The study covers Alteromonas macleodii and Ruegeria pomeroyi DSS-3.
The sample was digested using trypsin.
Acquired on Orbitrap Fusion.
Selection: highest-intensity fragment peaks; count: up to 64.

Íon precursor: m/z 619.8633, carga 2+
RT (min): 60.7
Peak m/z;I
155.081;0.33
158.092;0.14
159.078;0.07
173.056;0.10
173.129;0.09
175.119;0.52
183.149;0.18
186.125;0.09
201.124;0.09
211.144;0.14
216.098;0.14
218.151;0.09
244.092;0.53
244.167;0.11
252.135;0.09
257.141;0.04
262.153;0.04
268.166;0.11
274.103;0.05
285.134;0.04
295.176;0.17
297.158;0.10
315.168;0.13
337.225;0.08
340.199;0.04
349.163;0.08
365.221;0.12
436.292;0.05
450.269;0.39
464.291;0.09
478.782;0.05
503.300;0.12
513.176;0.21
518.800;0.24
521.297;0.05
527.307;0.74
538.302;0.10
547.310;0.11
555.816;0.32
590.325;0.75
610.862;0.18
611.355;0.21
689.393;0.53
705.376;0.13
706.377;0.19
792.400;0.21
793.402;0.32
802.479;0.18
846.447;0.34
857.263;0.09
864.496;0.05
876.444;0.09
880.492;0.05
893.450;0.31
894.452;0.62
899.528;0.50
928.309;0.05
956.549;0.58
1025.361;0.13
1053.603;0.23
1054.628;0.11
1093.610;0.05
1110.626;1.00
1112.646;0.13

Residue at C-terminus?
Arginine, symbol R.

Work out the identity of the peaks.
y1 +R = 175.119 | y2 +S = 262.153 | y4 +QL = 503.300 | y5 +S = 590.325 | y6 +V = 689.393 | y7 +L = 802.479 | y8 +P = 899.528 | y8²⁺ = 450.269 | y9 +G = 956.549 | y9²⁺ = 478.782 | y10 +P = 1053.603 | y10²⁺ = 527.307 | y11 +G = 1110.626 | y11²⁺ = 555.816 | b2 +KG = 186.125 | b4 +PG = 340.199 | b9 = 864.496 | y1-NH3 = 158.092 | y10-NH3²⁺ = 518.800 | y11-NH3 = 1093.610 | y11-NH3²⁺ = 547.310 | precursor-H2O²⁺ = 610.862 | precursor-NH3²⁺ = 611.355 | int(GP) = 155.081 | int(LS-CO) = 173.129 | int(PL-CO) = 183.149 | int(LS) = 201.124 | int(PL) = 211.144 | int(SQ) = 216.098 | int(PGP) = 252.135 | int(GPL) = 268.166 | int(VSQ-H2O) = 297.158 | int(VSQ) = 315.168 | int(PGPL) = 365.221

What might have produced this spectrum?
1. KGPGPLVSQLSR: very strong

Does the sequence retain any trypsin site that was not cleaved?
1; cleavage was missed after K1.

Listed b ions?
b2, b4 and b9.